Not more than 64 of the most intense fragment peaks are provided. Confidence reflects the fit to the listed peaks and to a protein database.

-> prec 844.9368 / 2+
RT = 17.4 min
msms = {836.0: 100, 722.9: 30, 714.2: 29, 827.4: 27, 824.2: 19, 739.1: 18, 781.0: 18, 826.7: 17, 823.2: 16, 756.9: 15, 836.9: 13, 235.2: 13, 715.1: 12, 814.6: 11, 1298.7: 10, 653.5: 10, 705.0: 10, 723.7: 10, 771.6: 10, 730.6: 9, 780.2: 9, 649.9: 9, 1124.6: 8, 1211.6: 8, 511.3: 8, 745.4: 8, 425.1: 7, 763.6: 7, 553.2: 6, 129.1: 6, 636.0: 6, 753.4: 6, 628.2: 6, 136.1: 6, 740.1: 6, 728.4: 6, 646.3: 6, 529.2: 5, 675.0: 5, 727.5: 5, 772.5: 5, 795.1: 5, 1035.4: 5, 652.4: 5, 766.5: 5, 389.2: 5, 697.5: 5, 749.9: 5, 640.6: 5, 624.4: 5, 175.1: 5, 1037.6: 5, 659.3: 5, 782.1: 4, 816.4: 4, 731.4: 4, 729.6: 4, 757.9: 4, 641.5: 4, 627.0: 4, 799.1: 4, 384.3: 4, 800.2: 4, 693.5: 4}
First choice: VYQSSSNVATVKYSR [near certain, 99%]
Calculated mass: 1687.8529 Da; Share of listed intensity explained: 38%; Cleavages seen: 9 of 14; Termini: one end was not made by the enzyme; Order taken from the database: V1-Q3, S6-N7, T10-V11, Y13-S14
Annotation:
136.1	imm. Y
175.1	y1
235.2	a2
425.1	y3
553.2	y4
624.4	a6
649.9	y12^2+
705.0	y13-H2O^2+
714.2	y13^2+ or b13^2+
753.4	y6
766.5	b7
824.2	y7
836.0	parent-H2O^2+
1124.6	y10
1211.6	y11
1298.7	y12

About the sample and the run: Sample from Sus scrofa domesticus. Recorded for this sample: strain: Duroc; material: seminal plasma extracellular vesicles; method: nano-LC C18, Orbitrap Fusion Lumos, positive mode, data-dependent acquisition. Digestion of the proteins employed trypsin. Method used for fragmentation: HCD. The fragment scans are low resolution (about ±0.5 m/z).